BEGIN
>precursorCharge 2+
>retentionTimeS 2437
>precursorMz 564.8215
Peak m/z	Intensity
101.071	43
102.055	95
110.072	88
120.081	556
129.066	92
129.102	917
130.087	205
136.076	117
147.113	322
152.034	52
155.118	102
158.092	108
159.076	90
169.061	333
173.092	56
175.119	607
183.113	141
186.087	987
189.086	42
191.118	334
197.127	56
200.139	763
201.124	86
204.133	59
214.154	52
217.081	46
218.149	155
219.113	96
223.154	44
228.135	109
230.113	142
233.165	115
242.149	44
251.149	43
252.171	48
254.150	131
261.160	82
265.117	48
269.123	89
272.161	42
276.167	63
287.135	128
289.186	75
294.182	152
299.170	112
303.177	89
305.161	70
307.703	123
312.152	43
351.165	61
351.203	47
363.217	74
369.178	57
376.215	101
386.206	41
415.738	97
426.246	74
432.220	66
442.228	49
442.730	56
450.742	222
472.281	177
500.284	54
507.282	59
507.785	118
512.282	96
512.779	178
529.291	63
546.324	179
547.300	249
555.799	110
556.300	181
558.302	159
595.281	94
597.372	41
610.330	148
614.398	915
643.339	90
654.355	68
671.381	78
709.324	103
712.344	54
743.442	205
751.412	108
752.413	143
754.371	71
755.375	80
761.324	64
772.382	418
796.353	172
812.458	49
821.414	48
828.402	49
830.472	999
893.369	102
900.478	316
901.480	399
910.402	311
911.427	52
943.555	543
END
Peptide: GQISEPLKTR - almost certain
Monoisotopic mass: 1127.6299 Da; Error: -1.3 ppm; Matched intensity: 34%; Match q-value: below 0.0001; From protein: Hexokinase-1 (Hk1, P17710); Location: 826-835; Neutral mass: 1127.628 Da
Labelled peaks: 101.071 imm(Q) | 102.055 imm(E) | 158.092 a2+ | 169.061 b2-NH3+ | 175.119 y1+ | 186.087 b2+ | 276.167 y2+ | 299.170 b3+ | 307.703 y5++ | 363.217 y6-H2O++ | 369.178 b4-NH3+ | 386.206 b4+ | 415.738 y7++ | 472.281 y8++ | 597.372 y5-NH3+ | 614.398 y5+ | 743.442 y6+ | 812.458 y7-H2O+ | 830.472 y7+ | 943.555 y8+

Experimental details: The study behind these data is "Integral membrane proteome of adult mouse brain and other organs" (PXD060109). Species: Mus musculus. Recorded for this sample: genotype: wild type; material: forebrain; extract: integral membrane fraction (carbonate-extracted); time: adult. The peptides result from digestion with trypsin.